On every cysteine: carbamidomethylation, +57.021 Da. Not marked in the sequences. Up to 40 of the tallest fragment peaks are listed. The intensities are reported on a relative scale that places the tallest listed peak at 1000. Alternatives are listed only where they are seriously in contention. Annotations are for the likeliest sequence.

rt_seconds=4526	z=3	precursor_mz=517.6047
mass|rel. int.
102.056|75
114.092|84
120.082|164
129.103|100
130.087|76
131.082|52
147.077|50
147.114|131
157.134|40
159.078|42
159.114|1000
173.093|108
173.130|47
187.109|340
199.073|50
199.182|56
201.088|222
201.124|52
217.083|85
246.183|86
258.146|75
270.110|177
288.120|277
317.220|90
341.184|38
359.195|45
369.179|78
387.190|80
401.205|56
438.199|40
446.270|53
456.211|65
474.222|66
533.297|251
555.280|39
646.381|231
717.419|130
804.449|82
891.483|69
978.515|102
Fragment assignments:
  147.114 y1 +K
  246.183 y2 +V
  317.220 y3 +A
  159.114 y3(2+)
  533.297 y5 +SE
  646.381 y6 +L
  717.419 y7 +A
  804.449 y8 +S
  891.483 y9 +S
  978.515 y10 +S
  187.109 b2 +SV
  258.146 b3 +A
  387.190 b4 +E
  474.222 b5 +S
  129.103 y1-18
  130.087 y1-17
  369.179 b4-18
  456.211 b5-18
  555.280 b6-18
  359.195 a4
  131.082 internal SA-28
  159.078 internal SA
  173.093 internal AE-28
  173.130 internal LS-28
  199.073 internal ES-18
  201.088 internal AE
  201.124 internal LS
  217.083 internal ES
  270.110 internal AES-18
  288.120 internal AES
  401.205 internal ALSE
  102.056 Imm-E
Possible sequences:
1. SVAESVSSSALSEAVK (confidence 0.99)
PTMs: none
Formula: C64H111N17O27
Share of listed intensity explained: 89%
Bond coverage: 13 of 15
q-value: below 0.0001
From protein: Cytochrome b-c1 complex subunit 2, mitochondrial (QCR2, P83782)
Protein's organism: Candida albicans
Precursor neutral mass: 1549.792 Da

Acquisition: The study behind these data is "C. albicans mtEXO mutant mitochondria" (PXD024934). This sample is of Candida albicans origin. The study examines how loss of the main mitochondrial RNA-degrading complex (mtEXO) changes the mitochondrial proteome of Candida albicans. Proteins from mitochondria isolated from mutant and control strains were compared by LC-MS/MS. Sample details: material: isolated mitochondria; extract: FASP trypsin digest. enzyme=trypsin. The peptide ions were fragmented by HCD; the mass spectrometer was LTQ Orbitrap Elite.